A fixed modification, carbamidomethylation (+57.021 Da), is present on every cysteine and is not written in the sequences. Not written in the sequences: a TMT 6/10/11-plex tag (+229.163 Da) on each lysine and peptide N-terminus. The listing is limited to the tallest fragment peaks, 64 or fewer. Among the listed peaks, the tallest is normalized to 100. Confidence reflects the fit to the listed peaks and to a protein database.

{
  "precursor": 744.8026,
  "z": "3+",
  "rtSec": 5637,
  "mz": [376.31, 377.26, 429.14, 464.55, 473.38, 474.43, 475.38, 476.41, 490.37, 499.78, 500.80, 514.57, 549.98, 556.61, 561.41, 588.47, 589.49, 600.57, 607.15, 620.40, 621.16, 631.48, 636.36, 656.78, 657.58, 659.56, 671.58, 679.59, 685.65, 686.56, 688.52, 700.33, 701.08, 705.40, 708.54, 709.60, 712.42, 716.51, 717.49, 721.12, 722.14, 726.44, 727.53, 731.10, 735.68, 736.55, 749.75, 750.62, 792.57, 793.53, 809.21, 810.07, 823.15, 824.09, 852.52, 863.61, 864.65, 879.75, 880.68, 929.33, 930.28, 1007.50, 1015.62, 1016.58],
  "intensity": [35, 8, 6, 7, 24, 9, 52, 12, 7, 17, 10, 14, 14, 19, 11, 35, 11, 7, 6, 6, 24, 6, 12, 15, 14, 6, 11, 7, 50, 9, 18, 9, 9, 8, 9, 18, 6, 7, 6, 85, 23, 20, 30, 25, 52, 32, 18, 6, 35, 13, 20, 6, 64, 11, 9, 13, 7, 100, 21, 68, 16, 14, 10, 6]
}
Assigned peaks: 376.31: y1 +K | 475.38: y2 +V | 588.47: y3 +L | 735.68: y4 +F | 792.57: y5 +G | 863.61: y6 +A | 561.41: y8²⁺ +EE | 464.55: b5²⁺ | 556.61: b7²⁺ +AL | 621.16: b8²⁺ +E | 685.65: b9²⁺ +E | 721.12: b10²⁺ +A | 749.75: b11²⁺ +G | 823.15: b12²⁺ +F | 879.75: b13²⁺ +L | 929.33: b14²⁺ +V | 377.26: y1 iso1 | 476.41: y2 iso1 | 589.49: y3 iso1 | 736.55: y4 iso1 | 793.53: y5 iso1 | 864.65: y6 iso1
Proposed peptide: KAVVAALEEAGFLVK [98%]
PTMs: only the fixed ones
Calculated mass: 2231.3862 Da
Precursor error: -0.1 ppm
Backbone bonds with an ion: 9 of 14
Protein match: Valine--tRNA ligase (valS, Q5N3J4)
Residues: 324-338
Order not fixed by the main ion series: K1-A5, A6-L7

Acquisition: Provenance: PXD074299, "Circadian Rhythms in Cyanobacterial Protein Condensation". The sample was obtained from Synechococcus elongatus PCC 7942 = FACHB-805. Recorded for this sample: strain: PCC 7942; time: dusk; extract: insoluble pellet fraction. Digestion was done with trypsin. Which instrument and fragmentation? Orbitrap Fusion Lumos and CID. Low-resolution MS/MS; allow 0.5 m/z on fragment masses.